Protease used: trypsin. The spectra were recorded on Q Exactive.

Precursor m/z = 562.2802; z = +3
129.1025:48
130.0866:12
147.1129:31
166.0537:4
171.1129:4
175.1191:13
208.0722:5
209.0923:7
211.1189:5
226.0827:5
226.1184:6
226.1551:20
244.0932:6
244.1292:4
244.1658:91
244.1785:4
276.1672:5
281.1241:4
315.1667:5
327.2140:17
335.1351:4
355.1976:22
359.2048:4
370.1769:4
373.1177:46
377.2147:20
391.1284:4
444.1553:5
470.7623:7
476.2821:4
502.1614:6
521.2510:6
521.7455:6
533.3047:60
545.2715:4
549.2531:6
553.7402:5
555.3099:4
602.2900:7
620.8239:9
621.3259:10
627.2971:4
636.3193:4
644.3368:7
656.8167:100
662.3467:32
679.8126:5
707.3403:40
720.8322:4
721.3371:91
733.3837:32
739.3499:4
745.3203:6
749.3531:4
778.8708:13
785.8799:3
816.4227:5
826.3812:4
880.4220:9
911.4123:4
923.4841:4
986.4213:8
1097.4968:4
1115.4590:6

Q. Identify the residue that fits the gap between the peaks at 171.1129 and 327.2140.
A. With a residue mass of 156.1011, arginine (R) matches the gap of 156.1011.

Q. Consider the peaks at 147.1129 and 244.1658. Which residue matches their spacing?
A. The interval measures 97.0529 and matches proline (P), residue mass 97.0528.

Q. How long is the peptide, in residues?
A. 14 residues.

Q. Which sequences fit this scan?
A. VARPMQTRPC[Carbamidomethyl]DEPK
Confidence: 0.99

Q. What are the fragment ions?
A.
y1 +K 147.1129
y2 +P 244.1658
y6 745.3203
y11 2+ 679.8126
b2 +VA 171.1129
b3 +R 327.2140
b5 +PM 555.3099
b8 2+ +QTR 470.7623
b11 2+ +PC[Carbamidomethyl]D 656.8167
b12 2+ +E 721.3371
y1-H2O 129.1025
y1-NH3 130.0866
y2-H2O 226.1551
y3-H2O 355.1976
y12-NH3 2+ 749.3531
b8-NH3 923.4841
PC[Carbamidomethyl]D internal 373.1177
PC[Carbamidomethyl]DE internal 502.1614

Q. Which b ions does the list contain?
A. b2, b3, b5, b8, b11 and b12.

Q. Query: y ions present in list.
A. y1, y2, y6 and y11.